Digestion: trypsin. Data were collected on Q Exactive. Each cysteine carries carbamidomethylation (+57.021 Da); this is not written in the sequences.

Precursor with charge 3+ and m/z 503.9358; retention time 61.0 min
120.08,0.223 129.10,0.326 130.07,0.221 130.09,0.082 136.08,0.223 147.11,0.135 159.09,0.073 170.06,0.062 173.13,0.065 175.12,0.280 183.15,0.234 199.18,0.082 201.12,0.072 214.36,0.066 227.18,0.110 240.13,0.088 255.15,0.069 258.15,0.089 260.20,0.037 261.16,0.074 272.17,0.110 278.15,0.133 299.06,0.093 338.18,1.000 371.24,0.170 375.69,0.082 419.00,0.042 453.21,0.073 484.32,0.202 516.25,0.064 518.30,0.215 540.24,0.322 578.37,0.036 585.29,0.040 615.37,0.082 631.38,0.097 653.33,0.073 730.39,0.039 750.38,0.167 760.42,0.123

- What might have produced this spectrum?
  KEFLIEPISN(deam)YR
How sure: 0.99

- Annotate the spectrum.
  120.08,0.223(imm. F) 129.10,0.326(?) 130.07,0.221(?) 130.09,0.082(?) 136.08,0.223(imm. Y) 147.11,0.135(?) 159.09,0.073(?) 170.06,0.062(?) 173.13,0.065(internal-IS-CO) 175.12,0.280(y1) 183.15,0.234(?) 199.18,0.082(internal-LI-CO) 201.12,0.072(internal-IS) 214.36,0.066(?) 227.18,0.110(internal-LI) 240.13,0.088(b2-H2O) 255.15,0.069(?) 258.15,0.089(b2) 260.20,0.037(?) 261.16,0.074(internal-FL) 272.17,0.110(?) 278.15,0.133(?) 299.06,0.093(?) 338.18,1.000(y2) 371.24,0.170(?) 375.69,0.082(y6 2+) 419.00,0.042(?) 453.21,0.073(y3) 484.32,0.202(?) 516.25,0.064(?) 518.30,0.215(b4) 540.24,0.322(y4) 578.37,0.036(?) 585.29,0.040(?) 615.37,0.082(?) 631.38,0.097(b5) 653.33,0.073(y5) 730.39,0.039(?) 750.38,0.167(y6) 760.42,0.123(b6)

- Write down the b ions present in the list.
  b2, b4, b5 and b6.

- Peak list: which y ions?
  y1, y2, y3, y4, y5 and y6.

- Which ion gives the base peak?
  The peak at m/z 338.18 is the ion y2, which here means the last 2 residues (YR), charge 1+.